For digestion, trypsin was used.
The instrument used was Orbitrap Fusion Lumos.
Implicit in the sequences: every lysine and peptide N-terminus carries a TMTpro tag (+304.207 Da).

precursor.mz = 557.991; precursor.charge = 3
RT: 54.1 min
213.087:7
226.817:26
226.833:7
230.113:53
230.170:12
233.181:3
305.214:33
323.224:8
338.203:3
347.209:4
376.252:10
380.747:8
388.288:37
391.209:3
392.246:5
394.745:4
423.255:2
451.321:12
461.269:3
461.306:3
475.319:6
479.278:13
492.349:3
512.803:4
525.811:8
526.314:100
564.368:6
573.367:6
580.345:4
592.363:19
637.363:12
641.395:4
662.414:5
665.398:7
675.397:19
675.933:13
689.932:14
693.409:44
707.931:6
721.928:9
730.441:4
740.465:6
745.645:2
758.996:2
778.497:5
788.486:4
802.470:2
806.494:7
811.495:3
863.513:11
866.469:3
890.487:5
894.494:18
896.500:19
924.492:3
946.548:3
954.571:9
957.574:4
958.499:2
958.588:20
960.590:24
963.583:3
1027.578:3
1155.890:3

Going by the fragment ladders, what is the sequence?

The precursor is at m/z 557.991, its charge is 3+, and its neutral mass is 1670.951 Da.

y ladder, starting at 19.018 for water plus a proton, read from the C-terminus:
y2 230.113: +211.095 = perhaps N + P (order unknown)
y3 662.414: +432.301 = K(+304.21)
y5 866.469: +204.055 = perhaps C + T, or G + M(+15.99) (order unknown)
From the last y ion to the intact peptide (MH+): 805.49 = a gap that this step does not resolve

b series, N-terminal residue first, counted from a proton (1.007):
b1 392.246: +391.239 = S with the terminal +304.21
b2 479.278: +87.032 = S
b3 592.363: +113.085 = L/I
b4 693.409: +101.046 = T
b5 806.494: +113.085 = L/I
b6 863.513: +57.019 = G

b 863.513 plus y 662.414 differs from the neutral mass plus two protons by 147.04 = M(+15.99)

Together the steps give SSLTLGM(ox)K[211.095], with each open stretch written as its mass. L stands for leucine or isoleucine, which have the same mass.

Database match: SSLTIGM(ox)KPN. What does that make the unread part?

The gap of 211.095 is PN, calculated 211.096.
Its calculated mass is 1670.952 Da, and the precursor gives 1670.951.

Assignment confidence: near certain, 99%
Explained peaks: 230.11 y2; 662.41 y3; 866.47 y5; 392.25 b1; 479.28 b2; 592.36 b3; 693.41 b4; 806.49 b5; 863.51 b6; 721.93 b8(2+); 213.09 y2-17; 802.47 y5-64; 461.27 b2-18; 675.40 b4-18; 788.49 b5-18; 946.55 b7-64; 564.37 a3; 778.50 a5; 637.36 GM(ox)K internal; 305.21 intact tag